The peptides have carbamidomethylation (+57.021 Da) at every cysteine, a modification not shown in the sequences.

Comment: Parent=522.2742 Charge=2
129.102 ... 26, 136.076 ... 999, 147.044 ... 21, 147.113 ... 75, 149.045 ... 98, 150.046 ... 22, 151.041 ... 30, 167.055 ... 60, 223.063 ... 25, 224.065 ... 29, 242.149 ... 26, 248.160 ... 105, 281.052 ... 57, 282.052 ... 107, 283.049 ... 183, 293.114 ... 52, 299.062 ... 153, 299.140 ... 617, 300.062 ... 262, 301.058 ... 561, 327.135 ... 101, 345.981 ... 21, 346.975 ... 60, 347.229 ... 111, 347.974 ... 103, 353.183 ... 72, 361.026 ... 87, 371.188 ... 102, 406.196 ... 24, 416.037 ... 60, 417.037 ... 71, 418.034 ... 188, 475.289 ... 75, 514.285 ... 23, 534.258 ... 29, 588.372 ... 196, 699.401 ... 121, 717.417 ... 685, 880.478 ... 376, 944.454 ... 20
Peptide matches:
- YYELQVTK [99%]
Monoisotopic mass: 1042.5335 Da
Precursor mass error: +0.3 ppm
Cleavages seen: 7 of 7
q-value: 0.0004
Ions assigned: 129.102 (y1-H2O), 136.076 (imm. Y), 147.113 (y1), 242.149 (internal LQ), 248.160 (y2), 293.114 (internal YE), 299.140 (a2), 327.135 (b2), 347.229 (y3), 406.196 (internal YEL), 475.289 (y4), 534.258 (internal YELQ), 588.372 (y5), 699.401 (y6-H2O), 717.417 (y6), 880.478 (y7)

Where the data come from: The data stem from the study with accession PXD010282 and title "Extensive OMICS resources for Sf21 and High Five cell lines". The study's record names Spodoptera frugiperda and Trichoplusia ni. Experimental condition: strain: High Five; material: cells; extract: tryptic peptides, high pH reversed-phase prefractionated; method: MaxQuant Andromeda peak list, HCD FTMS. Cleaved with trypsin. Peaks come from MaxQuant's processed lists, in which most multiply charged fragments are given as 1+.